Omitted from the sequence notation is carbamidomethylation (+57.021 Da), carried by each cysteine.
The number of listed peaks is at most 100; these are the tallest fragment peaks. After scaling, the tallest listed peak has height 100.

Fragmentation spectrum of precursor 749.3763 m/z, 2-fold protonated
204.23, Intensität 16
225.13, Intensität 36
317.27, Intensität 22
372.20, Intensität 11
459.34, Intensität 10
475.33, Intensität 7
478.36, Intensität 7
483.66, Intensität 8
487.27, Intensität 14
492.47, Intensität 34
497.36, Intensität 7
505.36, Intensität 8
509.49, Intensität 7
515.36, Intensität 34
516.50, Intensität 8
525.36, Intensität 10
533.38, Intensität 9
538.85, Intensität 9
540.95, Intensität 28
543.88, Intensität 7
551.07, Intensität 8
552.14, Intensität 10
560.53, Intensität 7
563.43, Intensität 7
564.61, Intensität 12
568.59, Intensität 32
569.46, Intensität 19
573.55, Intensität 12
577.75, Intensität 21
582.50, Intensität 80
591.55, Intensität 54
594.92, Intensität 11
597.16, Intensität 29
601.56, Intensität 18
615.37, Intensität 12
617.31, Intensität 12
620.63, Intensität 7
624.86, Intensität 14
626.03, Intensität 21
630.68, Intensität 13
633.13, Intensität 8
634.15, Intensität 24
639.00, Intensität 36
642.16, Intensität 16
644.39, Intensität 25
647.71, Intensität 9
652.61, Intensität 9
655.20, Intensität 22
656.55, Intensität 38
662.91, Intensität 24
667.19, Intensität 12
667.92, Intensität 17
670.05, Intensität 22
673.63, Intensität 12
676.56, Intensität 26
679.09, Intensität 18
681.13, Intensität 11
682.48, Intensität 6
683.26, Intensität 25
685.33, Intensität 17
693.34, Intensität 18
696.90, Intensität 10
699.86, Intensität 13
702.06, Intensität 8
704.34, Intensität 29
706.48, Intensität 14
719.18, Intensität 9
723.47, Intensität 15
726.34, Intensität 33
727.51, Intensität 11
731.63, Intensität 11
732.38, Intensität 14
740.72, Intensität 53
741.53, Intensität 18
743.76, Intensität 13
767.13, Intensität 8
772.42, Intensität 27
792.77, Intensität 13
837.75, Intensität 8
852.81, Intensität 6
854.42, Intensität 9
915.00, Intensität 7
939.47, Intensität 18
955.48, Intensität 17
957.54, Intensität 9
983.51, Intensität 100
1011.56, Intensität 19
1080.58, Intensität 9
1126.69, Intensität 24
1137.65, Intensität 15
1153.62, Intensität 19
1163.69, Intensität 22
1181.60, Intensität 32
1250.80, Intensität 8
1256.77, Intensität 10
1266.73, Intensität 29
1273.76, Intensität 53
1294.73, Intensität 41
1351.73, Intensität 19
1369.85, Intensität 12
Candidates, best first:
  SHFDREPNPTLGK: very strong, 99%
Modified residues: none
Peak annotations: 983.51 b8, 591.55 b10++, 740.72 parent-H2O++, 1273.76 y11, 1294.73 b11, 225.13 b2, 515.36 y5, 492.47 b8++, 726.34 y7, 1181.60 b10, 1266.73 a11, 772.42 b6, 1126.69 y10, 1163.69 b10-H2O, 317.27 y3, 1153.62 a10, 1351.73 b12, 1011.56 y9, 955.48 a8, 204.23 y2, 487.27 b4, 615.37 a5, 372.20 b3, 727.51 y7 M+1, 459.34 a4, 1080.58 b9, 516.50 y5 M+1

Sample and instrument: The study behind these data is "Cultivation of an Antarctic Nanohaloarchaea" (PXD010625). The sample: run type: fraction series; organism: Candidatus Nanohaloarchaeum antarcticus with Halorubrum lacusprofundi (enrichment co-culture); material: cells (whole cell protein extract); extract: SDS-PAGE gel slice, in-gel trypsin digest; fraction: gel slice 175-315 kDa. The proteins were cleaved with trypsin. Measured on Orbitrap Fusion Lumos. MS2 resolution: low (0.5 m/z tolerance).